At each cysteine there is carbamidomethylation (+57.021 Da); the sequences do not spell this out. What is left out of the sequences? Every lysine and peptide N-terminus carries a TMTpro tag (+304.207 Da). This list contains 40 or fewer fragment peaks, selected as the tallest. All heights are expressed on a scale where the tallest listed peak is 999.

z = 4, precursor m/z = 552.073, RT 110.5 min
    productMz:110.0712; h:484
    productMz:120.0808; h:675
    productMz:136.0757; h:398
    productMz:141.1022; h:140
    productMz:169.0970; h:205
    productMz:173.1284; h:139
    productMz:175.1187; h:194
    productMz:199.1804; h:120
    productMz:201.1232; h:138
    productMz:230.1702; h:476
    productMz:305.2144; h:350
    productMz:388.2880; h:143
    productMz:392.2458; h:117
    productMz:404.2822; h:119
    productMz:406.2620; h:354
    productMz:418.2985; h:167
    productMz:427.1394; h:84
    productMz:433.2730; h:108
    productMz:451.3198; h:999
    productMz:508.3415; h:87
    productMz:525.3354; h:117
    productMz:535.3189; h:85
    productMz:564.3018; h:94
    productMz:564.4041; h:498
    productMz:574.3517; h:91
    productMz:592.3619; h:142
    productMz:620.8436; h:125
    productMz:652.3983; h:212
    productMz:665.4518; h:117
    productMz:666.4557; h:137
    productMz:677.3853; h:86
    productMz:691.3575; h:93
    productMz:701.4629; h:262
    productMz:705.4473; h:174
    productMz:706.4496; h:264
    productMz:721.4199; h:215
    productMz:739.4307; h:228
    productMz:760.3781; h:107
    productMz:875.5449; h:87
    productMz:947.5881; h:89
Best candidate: TFVSLLICEHHLK
Confidence in the match: 99%
Modifications: only the fixed ones
Monoisotopic mass: 2204.2637 Da
Explained intensity: 60%
Protein match: Antiviral innate immune response receptor RIG-I (RIGI, O95786)
Organism: Homo sapiens
Neutral mass: 2204.263 Da
Order not shown by the fragments: F2-V3, C8-H10
Fragment ions: 451.3198 is y1; 564.4041 is y2; 701.4629 is y3; 564.3018 is y6++; 620.8436 is y7++; 677.3853 is y8++; 406.2620 is b1; 652.3983 is b3; 739.4307 is b4; 535.3189 is b2-H2O; 721.4199 is b4-H2O; 947.5881 is b6-H2O; 525.3354 is a2; 173.1284 is internal SL-CO; 201.1232 is internal SL; 427.1394 is internal CEH; 110.0712 is immonium H; 120.0808 is immonium F; 305.2144 is tag ion

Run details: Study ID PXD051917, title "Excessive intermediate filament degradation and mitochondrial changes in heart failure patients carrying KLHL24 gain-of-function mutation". The sample was sourced from Homo sapiens. Cardiomyocytes were lysed in SDS, reduced, alkylated, digested with trypsin, labelled with TMTpro, pooled and split into 20 high-pH fractions. FFPE heart tissue was digested label-free. Both were run on nanoLC C18 with Orbitrap Exploris 480 DDA. Digestion enzyme: trypsin. Instrument = Orbitrap Exploris 480; fragmentation = HCD.